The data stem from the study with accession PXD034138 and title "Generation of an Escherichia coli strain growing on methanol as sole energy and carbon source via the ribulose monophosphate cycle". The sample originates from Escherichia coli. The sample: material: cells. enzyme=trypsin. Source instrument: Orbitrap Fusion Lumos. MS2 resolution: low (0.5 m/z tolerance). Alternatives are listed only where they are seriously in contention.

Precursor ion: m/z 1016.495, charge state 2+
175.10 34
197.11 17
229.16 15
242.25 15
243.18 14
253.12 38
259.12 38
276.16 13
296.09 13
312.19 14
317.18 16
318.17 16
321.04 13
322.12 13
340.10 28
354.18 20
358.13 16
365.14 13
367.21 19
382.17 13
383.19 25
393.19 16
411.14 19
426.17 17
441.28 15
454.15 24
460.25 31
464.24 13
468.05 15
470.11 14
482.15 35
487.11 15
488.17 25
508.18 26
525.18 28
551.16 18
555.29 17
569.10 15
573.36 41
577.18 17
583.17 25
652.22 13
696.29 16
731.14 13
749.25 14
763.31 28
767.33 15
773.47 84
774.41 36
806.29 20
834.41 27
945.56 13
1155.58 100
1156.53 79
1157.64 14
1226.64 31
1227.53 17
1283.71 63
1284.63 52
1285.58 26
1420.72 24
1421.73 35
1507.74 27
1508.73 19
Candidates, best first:
* [Carbamyl]-AGTHDSHGAPLGDAEIALTR	0.25
Precursor neutral mass: 2030.975 Da
Fragment ions: 175.10: y1, 259.12: y2-NH3, 276.16: y2, 382.17: a4, 460.25: y4, 508.18: b5-NH3, 525.18: b5, 555.29: y5-H2O, 573.36: y5, 749.25: b7, 773.47: y7, 774.41: y7 iso1, 806.29: b8, 945.56: y9, 1155.58: y11, 1156.53: y11 iso1, 1226.64: y12, 1227.53: y12 iso1, 1283.71: y13, 1284.63: y13 iso1, 1420.72: y14, 1507.74: y15, 1508.73: y15 iso1